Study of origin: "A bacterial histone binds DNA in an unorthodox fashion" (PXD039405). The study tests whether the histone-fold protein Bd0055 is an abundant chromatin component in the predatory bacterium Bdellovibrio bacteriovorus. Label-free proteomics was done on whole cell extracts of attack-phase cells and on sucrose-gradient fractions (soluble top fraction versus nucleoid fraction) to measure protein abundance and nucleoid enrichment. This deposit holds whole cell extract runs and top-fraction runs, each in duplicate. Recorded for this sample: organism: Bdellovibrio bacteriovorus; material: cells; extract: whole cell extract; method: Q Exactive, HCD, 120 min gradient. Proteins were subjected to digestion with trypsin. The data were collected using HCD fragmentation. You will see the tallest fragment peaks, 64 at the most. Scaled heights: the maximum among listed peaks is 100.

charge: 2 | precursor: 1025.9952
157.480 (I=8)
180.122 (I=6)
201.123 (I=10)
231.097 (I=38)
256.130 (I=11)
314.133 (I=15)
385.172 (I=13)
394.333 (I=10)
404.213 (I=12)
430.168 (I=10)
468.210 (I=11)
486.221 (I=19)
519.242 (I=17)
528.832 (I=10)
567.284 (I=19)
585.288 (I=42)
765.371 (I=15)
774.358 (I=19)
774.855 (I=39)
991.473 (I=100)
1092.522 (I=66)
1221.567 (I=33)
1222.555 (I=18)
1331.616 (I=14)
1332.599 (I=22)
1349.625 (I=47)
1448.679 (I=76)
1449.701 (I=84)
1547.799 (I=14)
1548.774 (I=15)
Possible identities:
1) TETATVVQETPEFVDEGAK: 0.99
Modified residues: none
Chemical formula: C88H139N21O35
Calculated monoisotopic mass: 2049.9742 Da
Matched intensity: 66%
Backbone bonds with an ion: 9 of 18
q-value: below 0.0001
Protein match: Uncharacterized protein (Bd0214, Q6MR82)
Species: Bdellovibrio bacteriovorus
Precursor neutral mass: 2049.976 Da
Explained peaks:
y2-NH3 201.123
b2 231.097
b3-H2O 314.133
b4-H2O 385.172
y4 404.213
b5-H2O 486.221
y5 519.242
b6-H2O 585.288
y7 765.371
y9 991.473
y10 1092.522
y11 1221.567
y12-H2O 1331.616
y12-NH3 1332.599
y12 1349.625
y13 1448.679